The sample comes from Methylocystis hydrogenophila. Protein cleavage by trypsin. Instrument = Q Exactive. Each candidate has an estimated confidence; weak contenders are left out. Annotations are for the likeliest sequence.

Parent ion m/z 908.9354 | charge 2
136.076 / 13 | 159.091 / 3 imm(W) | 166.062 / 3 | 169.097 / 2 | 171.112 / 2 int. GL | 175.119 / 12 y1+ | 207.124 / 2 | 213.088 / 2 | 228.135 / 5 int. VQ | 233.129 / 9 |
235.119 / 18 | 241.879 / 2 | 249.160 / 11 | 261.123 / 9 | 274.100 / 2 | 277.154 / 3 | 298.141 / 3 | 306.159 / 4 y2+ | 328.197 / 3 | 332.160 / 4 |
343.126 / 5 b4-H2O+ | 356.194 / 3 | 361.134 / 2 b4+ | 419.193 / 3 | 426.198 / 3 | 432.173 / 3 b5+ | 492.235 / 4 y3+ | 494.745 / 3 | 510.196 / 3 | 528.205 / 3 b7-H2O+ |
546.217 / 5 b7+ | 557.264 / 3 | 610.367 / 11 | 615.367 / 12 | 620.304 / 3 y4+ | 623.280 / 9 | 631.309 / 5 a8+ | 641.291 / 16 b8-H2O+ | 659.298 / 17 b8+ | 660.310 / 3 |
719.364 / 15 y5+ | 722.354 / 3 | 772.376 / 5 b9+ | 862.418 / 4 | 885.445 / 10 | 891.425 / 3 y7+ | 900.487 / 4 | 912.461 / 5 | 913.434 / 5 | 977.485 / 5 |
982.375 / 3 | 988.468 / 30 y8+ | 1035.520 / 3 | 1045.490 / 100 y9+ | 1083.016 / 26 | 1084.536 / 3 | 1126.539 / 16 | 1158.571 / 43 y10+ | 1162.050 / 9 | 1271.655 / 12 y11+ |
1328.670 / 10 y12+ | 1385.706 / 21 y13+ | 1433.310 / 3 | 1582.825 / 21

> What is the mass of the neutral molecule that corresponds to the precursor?
In daltons, 1815.856, from (m/z − 1.00728) × 2.

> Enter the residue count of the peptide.
Residues: 18.

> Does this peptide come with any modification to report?
No, there is none to report.

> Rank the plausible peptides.
DSTGAGGLIGPGDVQWMR
Probability: 99%

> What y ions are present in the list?
y1, y2, y3, y4, y5, y7, y8, y9, y10, y11, y12 and y13.